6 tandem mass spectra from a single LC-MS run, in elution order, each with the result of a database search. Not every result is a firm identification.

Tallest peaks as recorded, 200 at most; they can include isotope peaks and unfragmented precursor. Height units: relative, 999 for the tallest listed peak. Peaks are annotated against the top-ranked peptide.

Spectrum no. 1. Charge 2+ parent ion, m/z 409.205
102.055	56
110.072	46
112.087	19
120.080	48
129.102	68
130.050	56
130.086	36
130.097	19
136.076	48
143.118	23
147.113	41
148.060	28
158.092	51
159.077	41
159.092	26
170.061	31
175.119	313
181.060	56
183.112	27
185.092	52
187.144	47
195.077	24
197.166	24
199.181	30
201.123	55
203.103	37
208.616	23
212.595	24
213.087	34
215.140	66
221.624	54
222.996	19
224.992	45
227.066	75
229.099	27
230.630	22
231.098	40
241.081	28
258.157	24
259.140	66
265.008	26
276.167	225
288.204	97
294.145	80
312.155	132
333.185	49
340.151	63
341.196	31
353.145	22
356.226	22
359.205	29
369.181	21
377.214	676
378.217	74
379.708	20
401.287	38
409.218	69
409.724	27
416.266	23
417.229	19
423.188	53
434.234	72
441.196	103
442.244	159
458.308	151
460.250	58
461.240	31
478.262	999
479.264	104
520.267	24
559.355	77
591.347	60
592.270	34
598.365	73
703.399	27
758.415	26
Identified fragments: a1 102.055 | R-NH3 immonium 112.087 | y1-NH3 158.092 | y1 175.119 | internal TT-H2O 185.092 | internal IT-CO 187.144 | internal TT 203.103 | internal IT 215.140 | b2 227.066 | y4-H2O^2+ 230.630 | y2-H2O 258.157 | y2-NH3 259.140 | y2 276.167 | a3 312.155 | b3 340.151 | y3-H2O 359.205 | y3 377.214 | y3 iso1 378.217 | b4-H2O 423.188 | b4 441.196 | y4-H2O 460.250 | y4-NH3 461.240 | y4 478.262 | y4 iso1 479.264 | y5 591.347
Sequence: ED[-18.0106]ITTTR
Assignment confidence: leaning, 65%
Runners-up: E[-18.0106]DITTTR - doubtful, 20%
Positional isomers that this scan does not fully resolve.
Observed mass: 816.395 Da

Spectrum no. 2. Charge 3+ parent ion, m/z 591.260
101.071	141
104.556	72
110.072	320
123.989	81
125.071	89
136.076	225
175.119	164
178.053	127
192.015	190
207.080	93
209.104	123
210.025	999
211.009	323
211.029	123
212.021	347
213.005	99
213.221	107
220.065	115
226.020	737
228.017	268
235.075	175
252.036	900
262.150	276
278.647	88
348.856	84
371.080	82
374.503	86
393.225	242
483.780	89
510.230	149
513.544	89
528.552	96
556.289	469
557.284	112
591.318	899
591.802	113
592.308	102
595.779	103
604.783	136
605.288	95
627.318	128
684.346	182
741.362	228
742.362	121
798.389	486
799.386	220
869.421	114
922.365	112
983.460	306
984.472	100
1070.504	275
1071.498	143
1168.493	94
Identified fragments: H immonium 110.072 | Y immonium 136.076 | a2 207.080 | b2 235.075 | y4^2+ 278.647 | y3 393.225 | y4 556.289 | y13-NH3^2+ 595.779 | y5 627.318 | y6 684.346 | y7 741.362 | y7 iso1 742.362 | y8 798.389 | y8 iso1 799.386 | y9 869.421 | y11 983.460 | y12 1070.504
Sequence: M[+15.9949]SC[+57.0215]VAHSGGAGGGAYGFR[+14.0157]
Assignment confidence: tentative, 45%
Observed mass: 1770.758 Da

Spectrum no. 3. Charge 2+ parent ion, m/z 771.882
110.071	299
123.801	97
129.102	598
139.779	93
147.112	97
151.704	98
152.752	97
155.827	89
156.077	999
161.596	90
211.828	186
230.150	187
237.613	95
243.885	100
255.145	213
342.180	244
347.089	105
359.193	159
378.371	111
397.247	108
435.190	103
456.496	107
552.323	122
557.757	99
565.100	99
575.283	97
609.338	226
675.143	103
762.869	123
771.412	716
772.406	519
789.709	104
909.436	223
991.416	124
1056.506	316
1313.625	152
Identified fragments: H immonium 110.071 | y1 156.077 | b2 230.150 | y2 255.145 | y3 342.180 | b3 359.193 | internal PISV 397.247 | y5 552.323 | y6 609.338 | p-H2O^2+ 762.869 | y9 909.436 | y10 1056.506 | y12 1313.625
Sequence: TKEQFGQDGPISVH
Assignment confidence: confident, 99%
PTMs: none
Elemental formula: C67H103N19O23
Matched intensity: 46%
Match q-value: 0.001
Observed mass: 1541.749 Da

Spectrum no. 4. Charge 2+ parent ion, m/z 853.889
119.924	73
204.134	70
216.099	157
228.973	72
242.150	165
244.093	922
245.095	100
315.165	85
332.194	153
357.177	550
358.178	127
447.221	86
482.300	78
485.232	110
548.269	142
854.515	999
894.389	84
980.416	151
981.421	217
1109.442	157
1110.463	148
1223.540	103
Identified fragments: y2 204.134 | a3 216.099 | internal LQ 242.150 | b3 244.093 | b3 iso1 245.095 | y3-NH3 315.165 | y3 332.194 | b4 357.177 | b4 iso1 358.178 | y4 447.221 | b5 485.232 | y5 548.269 | y9 980.416
Sequence: [+27.9949]-SGALQIESSEETDQGK
Assignment confidence: fairly confident, 90%
PTMs: formylation on the N-terminus
Elemental formula: C68H111N19O32
Matched intensity: 59%
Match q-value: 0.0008
Observed mass: 1705.763 Da

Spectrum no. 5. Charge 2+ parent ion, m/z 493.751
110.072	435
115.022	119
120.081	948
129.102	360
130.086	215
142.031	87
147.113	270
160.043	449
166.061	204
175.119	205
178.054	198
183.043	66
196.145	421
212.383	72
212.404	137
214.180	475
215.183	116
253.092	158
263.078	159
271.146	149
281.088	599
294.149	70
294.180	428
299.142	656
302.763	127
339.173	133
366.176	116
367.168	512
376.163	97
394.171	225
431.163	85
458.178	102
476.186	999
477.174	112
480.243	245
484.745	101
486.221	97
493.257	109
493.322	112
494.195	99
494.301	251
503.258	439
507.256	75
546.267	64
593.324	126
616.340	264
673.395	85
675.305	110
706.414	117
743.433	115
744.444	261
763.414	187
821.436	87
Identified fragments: H immonium 110.072 | F immonium 120.081 | y1-H2O 129.102 | y1-NH3 130.086 | y1 147.113 | b1 166.061 | a2 253.092 | b2-H2O 263.078 | b2 281.088 | y2 294.180 | a3 366.176 | b3-H2O 376.163 | b3 394.171 | y4 480.243 | p-H2O^2+ 484.745 | b4 507.256 | b5-H2O 546.267 | y5 593.324 | b6-H2O 675.305 | y6 706.414 | y7 821.436
Sequence: [+27.9949]-HDIIGEFK
Assignment confidence: fairly confident, 90%
PTMs: formylation on the N-terminus
Elemental formula: C45H67N11O14
Matched intensity: 41%
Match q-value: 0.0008
Observed mass: 985.487 Da

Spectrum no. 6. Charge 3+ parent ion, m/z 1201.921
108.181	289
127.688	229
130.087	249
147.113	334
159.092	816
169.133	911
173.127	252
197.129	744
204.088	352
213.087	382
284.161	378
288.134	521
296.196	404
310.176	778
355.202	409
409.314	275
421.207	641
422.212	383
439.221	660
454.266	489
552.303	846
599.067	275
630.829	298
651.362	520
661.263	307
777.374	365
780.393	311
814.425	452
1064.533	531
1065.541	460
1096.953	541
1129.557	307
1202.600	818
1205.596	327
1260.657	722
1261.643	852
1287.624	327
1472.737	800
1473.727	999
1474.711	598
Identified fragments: y1-NH3 130.087 | y1 147.113 | W immonium 159.092 | internal PV-CO 169.133 | internal PV 197.129 | internal PD 213.087 | internal PVS 284.161 | internal TW 288.134 | internal PVV 296.196 | y2 310.176 | b4 355.202 | y3-H2O 421.207 | y3-H2O iso1 422.212 | y3 439.221 | b5 454.266 | y4 552.303 | y10^2+ 630.829 | y5 651.362 | b8-H2O 780.393 | y6 814.425 | y8 1064.533 | y8 iso1 1065.541 | y10 1260.657 | y12 1472.737
Sequence: GTPVVTENTATSITVTWDSGNPDPVSYYVIEYK
Assignment confidence: fairly confident, 90%
PTMs: none
Elemental formula: C162H243N37O56
Matched intensity: 65%
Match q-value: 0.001
Observed mass: 3602.741 Da

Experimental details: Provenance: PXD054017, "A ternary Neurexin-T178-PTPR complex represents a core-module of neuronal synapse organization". The study's record names Mus musculus and Rattus norvegicus. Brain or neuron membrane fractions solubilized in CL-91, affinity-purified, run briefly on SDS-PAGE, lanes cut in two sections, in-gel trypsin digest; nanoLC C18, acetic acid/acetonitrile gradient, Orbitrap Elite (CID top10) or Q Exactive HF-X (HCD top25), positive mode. The enzyme used for digestion was trypsin.